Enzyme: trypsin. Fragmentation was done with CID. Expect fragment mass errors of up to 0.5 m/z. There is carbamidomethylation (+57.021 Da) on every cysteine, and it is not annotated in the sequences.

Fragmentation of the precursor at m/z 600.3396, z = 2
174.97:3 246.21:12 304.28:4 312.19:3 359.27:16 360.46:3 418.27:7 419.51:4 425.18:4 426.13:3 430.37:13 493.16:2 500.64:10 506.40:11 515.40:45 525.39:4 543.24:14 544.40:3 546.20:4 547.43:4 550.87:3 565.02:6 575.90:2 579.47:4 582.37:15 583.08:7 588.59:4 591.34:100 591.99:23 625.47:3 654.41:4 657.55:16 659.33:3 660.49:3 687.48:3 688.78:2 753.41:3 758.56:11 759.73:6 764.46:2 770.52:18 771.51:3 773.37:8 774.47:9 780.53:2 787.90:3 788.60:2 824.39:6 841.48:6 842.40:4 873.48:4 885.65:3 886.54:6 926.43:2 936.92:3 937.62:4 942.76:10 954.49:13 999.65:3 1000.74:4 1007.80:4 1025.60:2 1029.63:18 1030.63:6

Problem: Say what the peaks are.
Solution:
246.21: y2 +AR
359.27: y3 +I
657.55: y6 +NLA
885.65: y8 +DL
942.76: y9 +G
1029.63: y10 +S
515.40: y10++
841.48: b9
954.49: b10 +I
1025.60: b11 +A
506.40: y10-H2O++
824.39: b9-NH3
937.62: b10-NH3
430.37: y4 or b5
543.24: b6 or y5
770.52: y7 or b8
591.34: precursor-H2O++
360.46: y3 iso1
1030.63: y10 iso1

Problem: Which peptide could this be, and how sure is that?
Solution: VASGDLNLAIAR, 0.99

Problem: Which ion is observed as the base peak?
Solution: The signal at m/z 591.34 is annotated precursor-H2O++: the whole peptide after loss of water.

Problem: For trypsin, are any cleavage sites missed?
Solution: Zero.

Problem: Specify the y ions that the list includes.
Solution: y2, y3, y6, y8, y9 and y10.

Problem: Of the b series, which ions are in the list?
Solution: b9, b10 and b11.